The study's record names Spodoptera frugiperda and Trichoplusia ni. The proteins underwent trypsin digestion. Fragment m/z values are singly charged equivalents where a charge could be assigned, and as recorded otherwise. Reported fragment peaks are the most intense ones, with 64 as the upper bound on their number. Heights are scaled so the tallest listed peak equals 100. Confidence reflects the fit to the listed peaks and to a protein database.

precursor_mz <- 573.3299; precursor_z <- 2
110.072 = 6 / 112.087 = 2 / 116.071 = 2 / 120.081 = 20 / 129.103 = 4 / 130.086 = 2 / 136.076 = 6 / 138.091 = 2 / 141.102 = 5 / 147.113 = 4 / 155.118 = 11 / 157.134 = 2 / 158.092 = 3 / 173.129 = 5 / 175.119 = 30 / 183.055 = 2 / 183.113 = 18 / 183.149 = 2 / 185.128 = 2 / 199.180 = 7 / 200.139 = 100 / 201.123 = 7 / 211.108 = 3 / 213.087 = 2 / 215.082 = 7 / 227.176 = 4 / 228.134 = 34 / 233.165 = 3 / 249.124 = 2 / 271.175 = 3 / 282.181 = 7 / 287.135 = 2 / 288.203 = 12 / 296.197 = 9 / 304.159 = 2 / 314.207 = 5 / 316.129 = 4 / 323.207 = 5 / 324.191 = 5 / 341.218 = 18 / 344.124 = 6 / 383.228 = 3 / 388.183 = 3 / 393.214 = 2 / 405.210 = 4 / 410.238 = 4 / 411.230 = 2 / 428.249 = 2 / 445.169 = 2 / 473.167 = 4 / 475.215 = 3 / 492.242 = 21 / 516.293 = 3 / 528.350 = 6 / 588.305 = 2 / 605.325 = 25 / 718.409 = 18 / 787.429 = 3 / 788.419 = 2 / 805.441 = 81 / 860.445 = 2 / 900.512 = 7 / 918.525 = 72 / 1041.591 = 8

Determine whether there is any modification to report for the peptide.
No, there is none to report.

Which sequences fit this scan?
  NLLSLLSTER, probability 0.99

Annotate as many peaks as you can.
112.087 imm. R-NH3
158.092 y1-NH3+
173.129 internal LS-CO
175.119 y1+
183.113 internal LS-H2O
199.180 internal LL-CO
200.139 a2+
201.123 internal LS
211.108 b2-NH3+
227.176 internal LL
228.134 b2+
287.135 y2-NH3+
296.197 internal LLS-H2O
304.159 y2+
314.207 internal LLS
323.207 b3-H2O+
324.191 b3-NH3+
341.218 b3+
388.183 y3-NH3+
405.210 y3+
410.238 b4-H2O+
428.249 b4+
475.215 y4-NH3+
492.242 y4+
588.305 y5-NH3+
605.325 y5+
718.409 y6+
787.429 y7-H2O+
788.419 y7-NH3+
805.441 y7+
900.512 y8-H2O+
918.525 y8+

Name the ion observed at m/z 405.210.
m/z 405.210 represents y3+, namely the last 3 residues (TER), charge 1+.

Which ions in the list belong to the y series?
y1, y2, y3, y4, y5, y6, y7 and y8.